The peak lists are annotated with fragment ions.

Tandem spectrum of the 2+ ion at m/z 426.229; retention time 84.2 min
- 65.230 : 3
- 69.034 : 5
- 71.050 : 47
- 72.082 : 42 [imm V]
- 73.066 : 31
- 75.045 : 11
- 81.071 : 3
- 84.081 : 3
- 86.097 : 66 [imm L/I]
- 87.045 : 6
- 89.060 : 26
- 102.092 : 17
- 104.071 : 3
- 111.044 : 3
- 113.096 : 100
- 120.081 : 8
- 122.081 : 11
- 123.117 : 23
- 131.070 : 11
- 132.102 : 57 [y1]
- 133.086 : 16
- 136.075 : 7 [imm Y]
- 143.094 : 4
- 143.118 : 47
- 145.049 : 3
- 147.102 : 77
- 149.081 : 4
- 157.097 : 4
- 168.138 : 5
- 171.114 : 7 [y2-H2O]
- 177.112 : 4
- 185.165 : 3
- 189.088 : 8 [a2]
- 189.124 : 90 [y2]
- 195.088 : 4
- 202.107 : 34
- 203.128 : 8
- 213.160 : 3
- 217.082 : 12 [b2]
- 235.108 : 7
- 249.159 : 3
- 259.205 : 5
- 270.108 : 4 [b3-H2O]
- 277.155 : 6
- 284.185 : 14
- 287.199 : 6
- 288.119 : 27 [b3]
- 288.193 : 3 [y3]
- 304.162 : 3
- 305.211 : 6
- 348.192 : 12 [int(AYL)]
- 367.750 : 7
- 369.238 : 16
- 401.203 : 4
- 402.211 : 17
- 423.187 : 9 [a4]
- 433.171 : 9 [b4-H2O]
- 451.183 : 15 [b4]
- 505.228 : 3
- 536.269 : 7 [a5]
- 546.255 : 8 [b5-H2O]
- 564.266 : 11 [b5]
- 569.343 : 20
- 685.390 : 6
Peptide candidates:
#1 SEAYLVGL (99%)
Measured neutral mass: 850.443 Da

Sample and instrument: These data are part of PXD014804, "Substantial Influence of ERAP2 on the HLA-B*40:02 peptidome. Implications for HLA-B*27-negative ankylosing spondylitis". The biological material was derived from Homo sapiens. The sample: strain: HMy2.C1R transfected with HLA-B*40:02; material: B lymphoblastoid cells; extract: HLA class I-bound peptides (W6/32 immunoaffinity, acid elution). The workflow contained no protease digestion step. Fragmentation by HCD; spectra measured on Q Exactive.